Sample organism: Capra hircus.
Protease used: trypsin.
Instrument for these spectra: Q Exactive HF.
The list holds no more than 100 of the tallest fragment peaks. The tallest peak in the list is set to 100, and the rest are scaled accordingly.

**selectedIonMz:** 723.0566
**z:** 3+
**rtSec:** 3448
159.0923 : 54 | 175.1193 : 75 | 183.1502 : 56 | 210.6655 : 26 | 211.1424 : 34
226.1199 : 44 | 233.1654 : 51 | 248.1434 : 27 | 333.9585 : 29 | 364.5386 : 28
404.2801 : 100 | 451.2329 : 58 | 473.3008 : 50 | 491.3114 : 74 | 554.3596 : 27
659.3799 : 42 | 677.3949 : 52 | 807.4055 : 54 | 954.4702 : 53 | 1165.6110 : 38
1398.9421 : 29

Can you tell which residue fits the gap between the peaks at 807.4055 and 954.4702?
The gap equals 147.0647 and corresponds to phenylalanine (F), which has a residue mass of 147.0684.

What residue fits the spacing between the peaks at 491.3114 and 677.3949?
Delta = 186.0835; match: tryptophan (W) (residue mass 186.0793).

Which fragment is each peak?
{"y1": 175.1193, "y3": 451.2329, "y3++": 226.1199, "y6": 807.4055, "y7": 954.4702, "b1": 404.2801, "b2": 491.3114, "b3": 677.3949, "b2-H2O": 473.3008, "b3-H2O": 659.3799, "imm(W)": 159.0923}

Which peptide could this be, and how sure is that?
{"(itraq8)-VSWPQTPIFIQDFER": "99%"}

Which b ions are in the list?
b1, b2 and b3.

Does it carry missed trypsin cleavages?
No missed cleavages.